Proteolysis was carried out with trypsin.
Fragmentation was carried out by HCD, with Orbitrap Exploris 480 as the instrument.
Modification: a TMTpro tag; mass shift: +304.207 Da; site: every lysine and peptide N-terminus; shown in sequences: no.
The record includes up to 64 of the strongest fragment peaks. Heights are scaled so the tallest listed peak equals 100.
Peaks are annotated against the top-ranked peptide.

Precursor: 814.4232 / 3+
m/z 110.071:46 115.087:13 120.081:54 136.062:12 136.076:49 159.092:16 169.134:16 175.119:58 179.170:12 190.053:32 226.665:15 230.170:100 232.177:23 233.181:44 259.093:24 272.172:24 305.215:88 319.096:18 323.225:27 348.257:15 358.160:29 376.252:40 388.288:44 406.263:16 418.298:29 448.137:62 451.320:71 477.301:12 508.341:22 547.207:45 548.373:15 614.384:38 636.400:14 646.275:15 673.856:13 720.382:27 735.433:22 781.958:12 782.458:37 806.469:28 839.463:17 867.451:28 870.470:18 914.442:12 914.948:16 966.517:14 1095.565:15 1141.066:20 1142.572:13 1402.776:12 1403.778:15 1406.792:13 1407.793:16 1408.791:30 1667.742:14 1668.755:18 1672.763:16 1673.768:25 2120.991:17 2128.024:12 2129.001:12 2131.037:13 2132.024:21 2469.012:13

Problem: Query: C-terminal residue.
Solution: Lysine (K)

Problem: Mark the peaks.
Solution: 451.320 y1; 614.384 y2; 673.856 y8++; 376.252 b1; 477.301 b2; 720.382 b5; 867.451 b6; 966.517 b7; 1095.565 b8; 914.442 b14++; 348.257 a1; 839.463 a6; 120.081 imm(F); 136.076 imm(Y); 305.215 whole tag; 914.948 b14++ M+1

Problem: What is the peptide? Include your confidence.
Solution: ATGEGFVEFRNEADYK
How sure: 99%

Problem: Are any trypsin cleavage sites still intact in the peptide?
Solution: Cleavage did not occur after R10; the total is 1.